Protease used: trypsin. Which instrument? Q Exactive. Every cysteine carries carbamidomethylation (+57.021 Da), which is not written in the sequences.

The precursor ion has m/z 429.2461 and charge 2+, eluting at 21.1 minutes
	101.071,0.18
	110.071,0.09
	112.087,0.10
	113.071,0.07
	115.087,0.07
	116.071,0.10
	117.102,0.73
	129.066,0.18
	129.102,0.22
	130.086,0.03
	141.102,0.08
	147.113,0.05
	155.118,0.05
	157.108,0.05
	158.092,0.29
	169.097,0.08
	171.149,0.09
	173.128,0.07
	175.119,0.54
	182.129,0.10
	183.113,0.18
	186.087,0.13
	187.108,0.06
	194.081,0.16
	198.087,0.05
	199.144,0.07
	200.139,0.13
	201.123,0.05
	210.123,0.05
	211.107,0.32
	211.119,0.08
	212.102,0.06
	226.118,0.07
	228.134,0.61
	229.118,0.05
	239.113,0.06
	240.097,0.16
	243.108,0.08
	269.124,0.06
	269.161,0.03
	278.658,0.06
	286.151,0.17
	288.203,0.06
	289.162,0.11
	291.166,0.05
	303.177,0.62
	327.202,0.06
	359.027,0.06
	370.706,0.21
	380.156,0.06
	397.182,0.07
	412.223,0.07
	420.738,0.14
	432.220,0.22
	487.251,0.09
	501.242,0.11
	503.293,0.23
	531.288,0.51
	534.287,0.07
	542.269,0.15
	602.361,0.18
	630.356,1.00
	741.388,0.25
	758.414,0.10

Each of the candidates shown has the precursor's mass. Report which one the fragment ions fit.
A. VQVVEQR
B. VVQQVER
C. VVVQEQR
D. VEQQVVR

A

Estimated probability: 0.99
Peak assignments:
101.071	imm Q
112.087	imm R-17
157.108	y1-18
158.092	y1-17
171.149	int(VV-28)
175.119	y1
199.144	int(VV)
200.139	a2
201.123	int(VE-28)
210.123	b2-18
211.107	b2-17
228.134	b2
229.118	int(VE)
286.151	y2-17
303.177	y2
327.202	b3
370.706	y6-18^2
432.220	y3
531.288	y4
630.356	y5
741.388	y6-17
758.414	y6